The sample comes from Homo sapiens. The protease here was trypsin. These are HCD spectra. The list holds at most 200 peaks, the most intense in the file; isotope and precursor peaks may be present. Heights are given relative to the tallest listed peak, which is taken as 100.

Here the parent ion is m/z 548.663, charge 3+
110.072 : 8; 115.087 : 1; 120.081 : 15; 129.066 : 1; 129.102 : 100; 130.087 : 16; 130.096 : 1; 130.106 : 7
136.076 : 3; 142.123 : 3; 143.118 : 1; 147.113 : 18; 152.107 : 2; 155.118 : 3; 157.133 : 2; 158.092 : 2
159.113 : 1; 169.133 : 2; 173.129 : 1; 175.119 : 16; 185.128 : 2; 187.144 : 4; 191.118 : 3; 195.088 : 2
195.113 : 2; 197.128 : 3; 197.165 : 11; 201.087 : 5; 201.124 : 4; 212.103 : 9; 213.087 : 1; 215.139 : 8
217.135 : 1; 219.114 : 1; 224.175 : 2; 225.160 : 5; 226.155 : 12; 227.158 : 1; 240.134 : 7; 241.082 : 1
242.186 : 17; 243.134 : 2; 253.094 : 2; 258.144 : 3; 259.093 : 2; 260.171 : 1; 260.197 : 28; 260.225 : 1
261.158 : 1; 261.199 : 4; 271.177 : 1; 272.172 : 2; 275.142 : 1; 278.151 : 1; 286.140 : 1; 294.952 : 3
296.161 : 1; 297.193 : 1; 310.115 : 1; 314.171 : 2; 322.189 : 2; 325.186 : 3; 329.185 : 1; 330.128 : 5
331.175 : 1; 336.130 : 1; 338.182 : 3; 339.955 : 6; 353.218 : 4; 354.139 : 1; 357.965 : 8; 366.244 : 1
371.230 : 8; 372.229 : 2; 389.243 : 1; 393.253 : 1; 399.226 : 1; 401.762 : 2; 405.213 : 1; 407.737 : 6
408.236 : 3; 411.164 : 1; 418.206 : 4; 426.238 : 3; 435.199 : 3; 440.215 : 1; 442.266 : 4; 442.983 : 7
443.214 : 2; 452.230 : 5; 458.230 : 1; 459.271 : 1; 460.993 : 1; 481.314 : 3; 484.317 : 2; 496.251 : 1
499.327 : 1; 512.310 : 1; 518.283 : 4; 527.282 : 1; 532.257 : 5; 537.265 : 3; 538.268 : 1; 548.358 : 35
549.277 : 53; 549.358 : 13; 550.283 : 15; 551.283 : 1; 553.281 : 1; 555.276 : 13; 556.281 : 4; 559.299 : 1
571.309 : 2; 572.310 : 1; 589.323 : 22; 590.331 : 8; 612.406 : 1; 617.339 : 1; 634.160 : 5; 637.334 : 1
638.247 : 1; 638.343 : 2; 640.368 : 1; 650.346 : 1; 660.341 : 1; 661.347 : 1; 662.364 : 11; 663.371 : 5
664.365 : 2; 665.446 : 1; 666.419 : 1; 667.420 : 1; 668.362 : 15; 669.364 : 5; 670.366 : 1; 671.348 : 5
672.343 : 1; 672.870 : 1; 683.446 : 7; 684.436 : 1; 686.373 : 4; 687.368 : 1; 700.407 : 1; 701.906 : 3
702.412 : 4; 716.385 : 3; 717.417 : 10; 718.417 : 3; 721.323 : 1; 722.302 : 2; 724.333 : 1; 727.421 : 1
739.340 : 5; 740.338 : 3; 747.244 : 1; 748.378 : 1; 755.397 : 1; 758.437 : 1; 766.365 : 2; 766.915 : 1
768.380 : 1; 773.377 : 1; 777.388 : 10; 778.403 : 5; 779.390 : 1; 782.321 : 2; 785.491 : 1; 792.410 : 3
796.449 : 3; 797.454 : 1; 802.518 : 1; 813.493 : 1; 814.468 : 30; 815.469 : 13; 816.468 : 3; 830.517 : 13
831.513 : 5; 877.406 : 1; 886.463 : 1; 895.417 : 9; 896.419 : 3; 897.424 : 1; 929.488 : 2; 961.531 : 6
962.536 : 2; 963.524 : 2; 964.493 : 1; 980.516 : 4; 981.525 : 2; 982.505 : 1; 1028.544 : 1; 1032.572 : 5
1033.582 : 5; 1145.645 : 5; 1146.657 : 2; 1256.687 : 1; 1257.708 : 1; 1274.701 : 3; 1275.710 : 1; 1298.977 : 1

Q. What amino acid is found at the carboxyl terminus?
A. K (lysine).

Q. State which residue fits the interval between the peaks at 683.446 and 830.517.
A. They sit 147.071 apart, and that matches phenylalanine (F) (residue mass 147.068).

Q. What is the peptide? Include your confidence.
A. KLKEIAFPKAEELK (confidence 99%)

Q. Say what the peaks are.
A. 129.102 y1-H2O | 814.468 y7 | 260.197 y2 | 589.323 y5 | 147.113 y1 | 242.186 b2 | 130.087 y1-NH3 | 120.081 imm F | 668.362 internal-PKAEEL | 555.276 internal-PKAEE | 830.517 b7 | 815.469 y7 iso1 | 717.417 y6 | 590.331 y5 iso1 | 371.230 y3-H2O | 130.106 y1-H2O iso1 | 683.446 b6 | 407.737 y7^2+ | 961.531 y8 | 330.128 internal-AEE | 1032.572 y9 | 669.364 internal-PKAEEL iso1 | 1033.582 y9 iso1 | 831.513 b7 iso1 | 225.160 b2-NH3 | 556.281 internal-PKAEE iso1 | 518.283 y4 | 702.412 y12^2+ iso1 | 442.266 internal-KEIA | 261.199 y2 iso1 | 796.449 y7-H2O | 426.238 internal-PKAE | 718.417 y6 iso1 | 481.314 b4-H2O | 816.468 y7 iso2 | 1274.701 y11 | 408.236 y7^2+ iso1 | 701.906 y12^2+ | 443.214 internal-AEEL | 224.175 b2-H2O | 484.317 internal-LKEI | 314.171 internal-EIA | 962.536 y8 iso1 | 571.309 y5-H2O | 612.406 b5 | 399.226 y7-NH3^2+ | 813.493 b7-NH3 | 329.185 internal-KAE | 758.437 y13^2+ | 1256.687 y11-H2O | 389.243 y3 | 572.310 y5-H2O iso1 | 666.419 b6-NH3 | 1275.710 y11 iso1 | 670.366 internal-PKAEEL iso2 | 802.518 a7 | 499.327 b4 | 296.161 internal-EIA-H2O | 297.193 internal-PKA | 797.454 y7-H2O iso1

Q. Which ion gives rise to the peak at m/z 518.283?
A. Ion: y4. m/z: 518.283. Corresponds to the last 4 residues (EELK), charge 1+.